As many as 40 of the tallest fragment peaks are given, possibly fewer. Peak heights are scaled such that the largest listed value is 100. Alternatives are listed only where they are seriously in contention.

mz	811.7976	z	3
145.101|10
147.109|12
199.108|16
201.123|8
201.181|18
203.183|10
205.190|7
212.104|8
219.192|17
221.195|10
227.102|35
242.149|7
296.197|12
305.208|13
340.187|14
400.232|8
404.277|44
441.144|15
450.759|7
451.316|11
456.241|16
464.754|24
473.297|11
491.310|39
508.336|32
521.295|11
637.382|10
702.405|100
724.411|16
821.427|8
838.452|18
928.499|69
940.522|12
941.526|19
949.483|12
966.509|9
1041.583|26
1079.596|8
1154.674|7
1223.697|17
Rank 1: (itraq8)-VSPNPELLSLLQNSEGK(itraq8) (confident)
Modified residues: an iTRAQ 8-plex tag on the N-terminus and an iTRAQ 8-plex tag on K17 | Theoretical neutral mass: 2432.3736 Da | Bond coverage: 13 of 16 | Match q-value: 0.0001 | Protein: Synaptopodin-2 (SYNPO2, A0A452FLZ7) | Residues: 701-717 | Precursor neutral mass: 2432.371 Da | Order not shown by the fragments: P3-N4, P5-E6, S9-L10
Marked peaks: y1 451.316, y2 508.336, y3 637.382, y4 724.411, y5 838.452, y6 966.509, y7 1079.596, b1 404.277, b2 491.310, b4 702.405, b6 928.499, b7 1041.583, b8 1154.674, y5-NH3 821.427, y6-NH3 949.483, b2-H2O 473.297, b9-H2O 1223.697, int(PE-CO) 199.108, int(LS) 201.123, int(PN) 212.104, int(PE) 227.102, int(LQ) 242.149, int(PEL) 340.187

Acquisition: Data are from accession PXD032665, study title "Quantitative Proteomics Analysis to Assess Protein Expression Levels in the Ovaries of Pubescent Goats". The sample material stems from Capra hircus. Conditions of this sample: strain: Anhui white goat; material: ovary; itraq mix: prepubertal and pubertal ovaries. The digest was prepared with trypsin. The data come from Q Exactive HF.